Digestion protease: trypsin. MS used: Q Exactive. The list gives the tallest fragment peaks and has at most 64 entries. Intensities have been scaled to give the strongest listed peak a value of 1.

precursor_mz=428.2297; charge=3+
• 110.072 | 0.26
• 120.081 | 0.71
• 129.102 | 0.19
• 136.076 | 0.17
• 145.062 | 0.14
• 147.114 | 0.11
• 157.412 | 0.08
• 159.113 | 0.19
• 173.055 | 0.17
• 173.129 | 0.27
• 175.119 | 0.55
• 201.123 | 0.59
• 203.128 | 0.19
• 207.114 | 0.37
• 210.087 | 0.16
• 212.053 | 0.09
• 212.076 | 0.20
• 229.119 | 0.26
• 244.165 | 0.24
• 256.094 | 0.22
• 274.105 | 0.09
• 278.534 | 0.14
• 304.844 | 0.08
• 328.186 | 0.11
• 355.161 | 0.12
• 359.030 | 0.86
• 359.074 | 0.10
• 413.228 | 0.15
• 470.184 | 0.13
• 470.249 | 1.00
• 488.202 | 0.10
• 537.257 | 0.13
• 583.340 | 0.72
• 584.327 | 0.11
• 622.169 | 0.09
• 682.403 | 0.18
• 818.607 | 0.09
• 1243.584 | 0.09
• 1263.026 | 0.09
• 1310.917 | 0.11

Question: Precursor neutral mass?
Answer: First m/z − 1.00728, then × 3: 1281.667 Da.

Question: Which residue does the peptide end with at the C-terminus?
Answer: Arginine (R).

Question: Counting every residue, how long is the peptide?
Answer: Peptide length = 12 residues.

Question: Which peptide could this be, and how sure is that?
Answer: N[+0.9840]GTVDIVIGTHR, near certain, 99%

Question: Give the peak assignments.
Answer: 110.072: imm H, 145.062: a2, 173.055: b2, 173.129: internal TV-CO, 175.119: y1, 201.123: internal TV, 207.114: y3(2+), 229.119: internal DI, 256.094: b3-H2O, 274.105: b3, 328.186: internal VDI, 355.161: b4-H2O, 413.228: y3, 470.184: b5-H2O, 470.249: y4, 488.202: b5, 583.340: y5, 584.327: y11(2+), 682.403: y6